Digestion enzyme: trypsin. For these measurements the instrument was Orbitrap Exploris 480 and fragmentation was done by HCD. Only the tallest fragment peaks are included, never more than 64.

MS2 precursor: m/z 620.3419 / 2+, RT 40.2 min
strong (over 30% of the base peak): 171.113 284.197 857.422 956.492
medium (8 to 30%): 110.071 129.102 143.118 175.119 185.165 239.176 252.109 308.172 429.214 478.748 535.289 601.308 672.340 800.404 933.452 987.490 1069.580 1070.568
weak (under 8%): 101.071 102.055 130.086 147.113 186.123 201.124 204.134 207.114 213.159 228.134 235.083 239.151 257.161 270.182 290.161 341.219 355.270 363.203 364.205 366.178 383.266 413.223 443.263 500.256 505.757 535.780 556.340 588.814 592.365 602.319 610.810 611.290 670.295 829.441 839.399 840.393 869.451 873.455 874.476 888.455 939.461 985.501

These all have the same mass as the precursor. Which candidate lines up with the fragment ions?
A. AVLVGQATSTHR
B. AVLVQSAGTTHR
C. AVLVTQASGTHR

(A)

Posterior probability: 0.99
Assignments: 175.119 [y1] | 413.223 [y3] | 500.256 [y4] | 601.308 [y5] | 672.340 [y6] | 800.404 [y7] | 857.422 [y8] | 429.214 [y8++] | 956.492 [y9] | 478.748 [y9++] | 1069.580 [y10] | 535.289 [y10++] | 171.113 [b2] | 284.197 [b3] | 383.266 [b4] | 840.393 [y8-NH3] | 939.461 [y9-NH3] | 143.118 [a2] | 355.270 [a4] | 185.165 [int VL-CO] | 213.159 [int VL] | 270.182 [int LVG] | 101.071 [imm Q] | 110.071 [imm H]